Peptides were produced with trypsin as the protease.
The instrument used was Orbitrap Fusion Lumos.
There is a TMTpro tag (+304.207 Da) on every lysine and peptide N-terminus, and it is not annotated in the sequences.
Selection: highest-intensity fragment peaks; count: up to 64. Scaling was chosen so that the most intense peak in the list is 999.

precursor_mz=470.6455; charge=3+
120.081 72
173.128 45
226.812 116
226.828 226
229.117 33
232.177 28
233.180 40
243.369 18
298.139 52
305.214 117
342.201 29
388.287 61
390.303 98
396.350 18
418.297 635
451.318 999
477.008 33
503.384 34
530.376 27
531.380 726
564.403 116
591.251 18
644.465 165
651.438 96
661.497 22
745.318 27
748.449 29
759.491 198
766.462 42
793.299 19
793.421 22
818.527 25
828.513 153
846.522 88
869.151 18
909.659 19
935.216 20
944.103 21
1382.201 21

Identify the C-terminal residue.
K, that is, lysine.

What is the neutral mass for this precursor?
From (m/z − 1.00728) × 3 we get 1408.915 Da.

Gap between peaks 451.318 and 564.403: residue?
Here the gap is 113.085, a match for leucine or isoleucine (L/I) with its residue mass of 113.084.

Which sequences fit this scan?
  IILDSIK: firm, 99%

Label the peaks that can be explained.
451.318 (y1), 531.380 (b2), 418.297 (b1), 759.491 (b4), 644.465 (b3), 828.513 (b5-H2O), 305.214 (intact tag), 564.403 (y2), 390.303 (a1), 651.438 (y3), 846.522 (b5), 766.462 (y4), 503.384 (a2), 229.117 (int(LD)), 342.201 (int(ILD)), 748.449 (y4-H2O), 818.527 (a5)

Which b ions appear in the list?
b1, b2, b3, b4 and b5.

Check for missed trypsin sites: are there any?
Count: 0.